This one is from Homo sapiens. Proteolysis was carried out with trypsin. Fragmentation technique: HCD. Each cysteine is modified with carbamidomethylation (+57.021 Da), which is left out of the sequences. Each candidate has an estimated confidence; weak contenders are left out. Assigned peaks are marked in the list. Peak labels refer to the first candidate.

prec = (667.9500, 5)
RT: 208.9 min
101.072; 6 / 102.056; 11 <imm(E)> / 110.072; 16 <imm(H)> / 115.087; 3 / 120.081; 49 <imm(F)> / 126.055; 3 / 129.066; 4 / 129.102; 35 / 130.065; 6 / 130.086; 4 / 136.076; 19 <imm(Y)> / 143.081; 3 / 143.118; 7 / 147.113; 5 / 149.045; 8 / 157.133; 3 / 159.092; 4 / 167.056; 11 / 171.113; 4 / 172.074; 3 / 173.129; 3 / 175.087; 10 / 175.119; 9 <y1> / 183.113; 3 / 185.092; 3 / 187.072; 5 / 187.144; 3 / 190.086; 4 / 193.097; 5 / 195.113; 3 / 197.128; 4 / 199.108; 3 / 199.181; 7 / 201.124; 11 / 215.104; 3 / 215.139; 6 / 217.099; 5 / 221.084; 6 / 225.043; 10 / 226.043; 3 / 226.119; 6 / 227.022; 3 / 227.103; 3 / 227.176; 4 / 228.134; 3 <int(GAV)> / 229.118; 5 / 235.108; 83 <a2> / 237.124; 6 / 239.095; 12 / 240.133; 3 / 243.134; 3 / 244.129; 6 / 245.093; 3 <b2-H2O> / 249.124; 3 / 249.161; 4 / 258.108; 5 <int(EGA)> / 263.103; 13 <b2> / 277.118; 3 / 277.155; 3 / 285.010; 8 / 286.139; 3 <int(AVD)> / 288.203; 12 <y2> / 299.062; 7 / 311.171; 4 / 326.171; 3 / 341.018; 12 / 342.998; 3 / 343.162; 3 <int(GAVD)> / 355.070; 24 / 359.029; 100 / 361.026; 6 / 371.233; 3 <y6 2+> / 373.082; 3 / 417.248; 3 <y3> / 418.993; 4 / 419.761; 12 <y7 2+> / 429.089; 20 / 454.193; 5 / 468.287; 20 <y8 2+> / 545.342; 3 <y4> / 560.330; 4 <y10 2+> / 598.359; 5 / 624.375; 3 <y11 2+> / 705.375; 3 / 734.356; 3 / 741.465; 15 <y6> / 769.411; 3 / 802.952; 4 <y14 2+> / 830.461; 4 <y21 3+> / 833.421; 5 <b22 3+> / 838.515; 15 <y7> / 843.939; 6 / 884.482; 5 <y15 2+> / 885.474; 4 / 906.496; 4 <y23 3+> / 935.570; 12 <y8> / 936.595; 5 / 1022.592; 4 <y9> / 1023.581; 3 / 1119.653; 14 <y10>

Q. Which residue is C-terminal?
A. Residue: arginine (R).

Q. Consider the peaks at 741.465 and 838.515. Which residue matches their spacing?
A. The separation is 97.050, consistent with proline (P) at residue mass 97.053.

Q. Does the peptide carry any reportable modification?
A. Yes. Reportable: deamidation on N13.

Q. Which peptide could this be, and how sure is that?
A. {"DFEGAVDLLDKLN(deam)HYLEDKPSPPPVKELR": "probable, 90%", "DFEGAVDLLDKLNHYLEDKPSPPPVKELR isolated at M+1": "unlikely, 10%"}
The 1 Da shift has two readings: isotope or deamidation.

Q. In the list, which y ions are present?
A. y1, y2, y3, y4, y6, y7, y8, y9, y10, y11, y14, y15, y21 and y23.

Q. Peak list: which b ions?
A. b2 and b22.

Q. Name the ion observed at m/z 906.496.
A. mz=906.496; ion=y23 3+; description=the last 23 residues (DLLDKLNHYLEDKPSPPPVKELR), charge 3+

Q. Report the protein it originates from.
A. Exocyst complex component 8 (EXOC8, Q8IYI6), residues 352 to 380.